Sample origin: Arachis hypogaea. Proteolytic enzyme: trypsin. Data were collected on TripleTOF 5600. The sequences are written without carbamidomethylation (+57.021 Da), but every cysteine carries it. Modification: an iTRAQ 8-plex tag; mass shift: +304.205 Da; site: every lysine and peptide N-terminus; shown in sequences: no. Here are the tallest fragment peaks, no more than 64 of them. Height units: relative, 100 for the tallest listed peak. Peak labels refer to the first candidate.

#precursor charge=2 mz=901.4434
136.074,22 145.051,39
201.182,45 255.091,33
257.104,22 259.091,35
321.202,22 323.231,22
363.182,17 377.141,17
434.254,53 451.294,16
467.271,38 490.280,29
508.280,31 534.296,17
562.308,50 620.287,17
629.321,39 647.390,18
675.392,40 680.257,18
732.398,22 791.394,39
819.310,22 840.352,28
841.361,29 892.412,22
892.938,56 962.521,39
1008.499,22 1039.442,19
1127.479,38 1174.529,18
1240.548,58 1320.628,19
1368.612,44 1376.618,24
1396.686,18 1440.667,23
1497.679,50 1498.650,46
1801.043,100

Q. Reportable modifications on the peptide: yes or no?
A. Negative.

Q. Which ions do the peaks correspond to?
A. 363.182 [y(3) +MGR]; 620.287 [y(5) +QE]; 840.352 [y(7) +GY]; 1127.479 [y(10) +GTE]; 1240.548 [y(11) +L]; 1368.612 [y(12) +Q]; 434.254 [b(1) +E]; 562.308 [b(2) +Q]; 675.392 [b(3) +L]; 962.521 [b(6) +GTE]; 647.390 [a(3)]; 892.938 [p-NH3 2+]; 136.074 [immonium Y]; 841.361 [y(7) isotope]

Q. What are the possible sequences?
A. EQLGTEGYQEMGR (99%)

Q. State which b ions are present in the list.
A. b1, b2, b3 and b6.

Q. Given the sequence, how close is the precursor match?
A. Calculated m/z 901.4382 implies an error of +5.7 ppm.